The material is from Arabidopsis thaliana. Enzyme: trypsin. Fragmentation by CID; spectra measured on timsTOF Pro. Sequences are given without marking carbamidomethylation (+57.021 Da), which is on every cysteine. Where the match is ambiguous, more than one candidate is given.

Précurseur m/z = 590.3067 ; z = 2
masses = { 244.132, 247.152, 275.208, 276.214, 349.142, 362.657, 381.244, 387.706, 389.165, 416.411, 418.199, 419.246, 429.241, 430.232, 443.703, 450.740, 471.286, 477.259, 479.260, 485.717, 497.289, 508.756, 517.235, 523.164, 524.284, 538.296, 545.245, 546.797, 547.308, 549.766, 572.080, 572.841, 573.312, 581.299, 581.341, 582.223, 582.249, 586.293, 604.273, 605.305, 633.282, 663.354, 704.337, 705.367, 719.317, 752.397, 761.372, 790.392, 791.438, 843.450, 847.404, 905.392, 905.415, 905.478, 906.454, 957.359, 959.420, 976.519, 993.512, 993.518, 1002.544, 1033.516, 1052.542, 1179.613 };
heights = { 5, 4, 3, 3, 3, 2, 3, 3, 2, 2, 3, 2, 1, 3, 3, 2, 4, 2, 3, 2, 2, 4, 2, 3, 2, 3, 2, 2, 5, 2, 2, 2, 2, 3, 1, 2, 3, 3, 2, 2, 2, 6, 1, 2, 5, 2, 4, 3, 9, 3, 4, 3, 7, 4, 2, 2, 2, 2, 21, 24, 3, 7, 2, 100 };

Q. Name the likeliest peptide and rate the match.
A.
- SVSDKSWDKK - 0.99

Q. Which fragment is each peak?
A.
* 275.21 = y(2)
* 387.71 = y(6)-17^2+
* 389.17 = b(4)
* 546.80 = y(9)^2+
* 581.30 = parent-18^2+
* 586.29 = b(6)-18
* 663.35 = y(5)
* 791.44 = y(6)
* 905.39 = b(8)
* 906.45 = y(7)
* 993.51 = y(8)

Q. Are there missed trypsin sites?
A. Count: 2. Location: after K5 and K9.